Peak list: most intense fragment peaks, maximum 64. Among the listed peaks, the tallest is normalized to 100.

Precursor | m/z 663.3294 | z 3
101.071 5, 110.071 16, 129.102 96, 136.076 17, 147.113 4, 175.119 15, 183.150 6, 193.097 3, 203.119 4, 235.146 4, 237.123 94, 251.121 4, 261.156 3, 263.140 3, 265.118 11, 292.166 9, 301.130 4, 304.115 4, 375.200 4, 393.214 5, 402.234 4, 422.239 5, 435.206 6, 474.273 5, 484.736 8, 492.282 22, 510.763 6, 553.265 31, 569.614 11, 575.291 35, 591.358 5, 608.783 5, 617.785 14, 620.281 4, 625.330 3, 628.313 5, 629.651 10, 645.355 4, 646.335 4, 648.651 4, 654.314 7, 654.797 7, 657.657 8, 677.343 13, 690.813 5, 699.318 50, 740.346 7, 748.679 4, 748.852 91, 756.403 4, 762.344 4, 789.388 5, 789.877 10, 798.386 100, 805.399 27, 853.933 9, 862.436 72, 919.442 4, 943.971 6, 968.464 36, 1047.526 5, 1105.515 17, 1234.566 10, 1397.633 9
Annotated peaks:
y1 +R	175.119
y3 +ME	435.206
y5 +NK	677.343
y6 +Q	805.399
y7 +Y	968.464
y7^2	484.736
y8 +H	1105.515
y8^2	553.265
y9 +E	1234.566
y9^2	617.785
y10 +Y	1397.633
y10^2	699.318
y11^2 +V	748.852
y12^2 +V	798.386
y13^2 +K	862.436
y13^3	575.291
y14^2 +Y	943.971
y14^3	629.651
b2 +TY	265.118
b3 +K	393.214
b4 +V	492.282
b5 +V	591.358
b8^2 +YEH	510.763
y9-H2O^2	608.783
y10-NH3^2	690.813
y11-NH3^2	740.346
y12-H2O^2	789.388
y12-NH3^2	789.877
b3-H2O	375.200
b4-H2O	474.273
a2	237.123
p-NH3^3	657.657
internal-VY-CO	235.146
internal-VY	263.140
internal-YK	292.166
internal-HY	301.130
Q immonium	101.071
H immonium	110.071
Y immonium	136.076
Peptide: TYKVVYEHYQNKMER, 0.99
Modifications: none
Matched intensity: 79%
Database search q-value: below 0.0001
Protein: Protein translocase subunit SecA (secA, F0RFD6)
Residues: 882-896
Organism: Cellulophaga lytica
Neutral mass: 1986.966 Da
Residues whose order the peaks leave open: N11-K12, M13-E14

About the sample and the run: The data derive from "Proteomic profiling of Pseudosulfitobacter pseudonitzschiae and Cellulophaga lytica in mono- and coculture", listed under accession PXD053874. Species in the dataset: Cellulophaga lytica and Pseudosulfitobacter pseudonitzschiae. Experimental condition: material: cells from agar colonies; medium: RMAR agar (1.2% agar). The protein sample was treated with trypsin for digestion. Fragmentation by HCD; spectra measured on Orbitrap Exploris 480.